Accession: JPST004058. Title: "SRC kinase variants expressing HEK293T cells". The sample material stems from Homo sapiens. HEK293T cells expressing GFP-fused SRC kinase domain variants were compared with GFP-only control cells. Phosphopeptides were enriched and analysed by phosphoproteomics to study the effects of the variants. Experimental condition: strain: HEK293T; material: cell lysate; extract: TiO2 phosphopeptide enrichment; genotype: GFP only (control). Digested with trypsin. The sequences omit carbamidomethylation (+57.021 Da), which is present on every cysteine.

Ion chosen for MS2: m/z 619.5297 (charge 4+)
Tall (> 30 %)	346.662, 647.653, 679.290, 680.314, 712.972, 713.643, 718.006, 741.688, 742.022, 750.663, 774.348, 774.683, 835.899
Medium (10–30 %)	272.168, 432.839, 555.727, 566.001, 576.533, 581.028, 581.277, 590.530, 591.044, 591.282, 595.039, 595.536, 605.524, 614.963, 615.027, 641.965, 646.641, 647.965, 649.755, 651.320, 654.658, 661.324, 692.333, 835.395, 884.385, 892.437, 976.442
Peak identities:
ion	m/z
y2	272.168
y5	692.333
y5 2+	346.662
y17 3+	712.972
y18 3+	750.663
y19 3+	774.348
prec-H3PO4 4+	595.039
prec-H2O 4+	615.027
y19 3+ M+1	774.683
Sequence: GPALT[+79.9663]PIRDEEWGGHSPRS[+79.9663]PR
Conf.: 0.55
Not ruled out: GPALT[+79.9663]PIRDEEWGGHS[+79.9663]PRSPR [0.20]; GPALTPIRDEEWGGHS[+79.9663]PRS[+79.9663]PR [0.15]
The peaks do not settle the modification site.
From protein: Lipolysis-stimulated lipoprotein receptor (LSR, Q86X29)
Taxon: Homo sapiens
Precursor neutral mass: 2474.090 Da